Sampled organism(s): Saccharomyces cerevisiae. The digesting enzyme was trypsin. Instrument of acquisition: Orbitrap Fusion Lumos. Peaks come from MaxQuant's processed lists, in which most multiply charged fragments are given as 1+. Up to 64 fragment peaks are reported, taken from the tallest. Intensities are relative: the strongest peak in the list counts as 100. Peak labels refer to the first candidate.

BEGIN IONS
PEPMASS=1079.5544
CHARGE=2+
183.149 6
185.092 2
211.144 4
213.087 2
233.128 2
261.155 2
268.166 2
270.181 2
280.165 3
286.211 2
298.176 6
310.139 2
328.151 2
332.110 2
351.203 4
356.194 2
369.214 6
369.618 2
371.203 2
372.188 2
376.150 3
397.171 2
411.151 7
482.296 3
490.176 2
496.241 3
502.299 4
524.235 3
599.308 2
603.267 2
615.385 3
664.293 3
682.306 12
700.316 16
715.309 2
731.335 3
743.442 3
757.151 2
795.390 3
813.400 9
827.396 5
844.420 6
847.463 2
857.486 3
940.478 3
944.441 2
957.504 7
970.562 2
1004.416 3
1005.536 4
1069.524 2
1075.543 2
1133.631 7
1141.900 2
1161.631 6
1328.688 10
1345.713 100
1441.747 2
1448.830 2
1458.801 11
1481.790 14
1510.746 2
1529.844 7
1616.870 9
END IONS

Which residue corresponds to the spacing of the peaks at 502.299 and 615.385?
Difference 113.086, in line with leucine or isoleucine (L/I) (residue mass 113.084).

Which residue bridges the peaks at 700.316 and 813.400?
The gap is 113.084, which matches leucine or isoleucine (L/I), residue mass 113.084.

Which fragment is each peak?
261.155,y2
502.299,y4
615.385,y5
743.442,y6
857.486,y7
970.562,y8
1133.631,y9
1345.713,y11
1458.801,y12
1529.844,y13
1616.870,y14
332.110,b3
700.316,b7
813.400,b8
371.203,y3-H2O
372.188,y3-NH3
1328.688,y11-NH3
411.151,b4-H2O
524.235,b5-H2O
682.306,b7-H2O
795.390,b8-H2O
183.149,int PL-CO
185.092,int DP-CO
211.144,int PL
213.087,int DP
280.165,int PLS-H2O
298.176,int PLS
356.194,int LNQ
369.214,int PLSA
376.150,int PDY
482.296,int PLSAI
731.335,int PDYLNQ

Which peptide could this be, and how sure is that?
ESDPLSAIPDYLNQLLQNK
Match probability: 99%

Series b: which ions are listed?
b3, b7 and b8.

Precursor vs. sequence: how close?
With a calculated m/z of 1079.5550, the error comes to -0.5 ppm.

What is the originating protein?
Transcription initiation factor TFIID subunit 3 (TAF3, Q12297), residues 134 to 152.

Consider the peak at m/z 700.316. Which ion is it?
That's b7 at m/z 700.316, in other words the first 7 residues (ESDPLSA), charge 1+.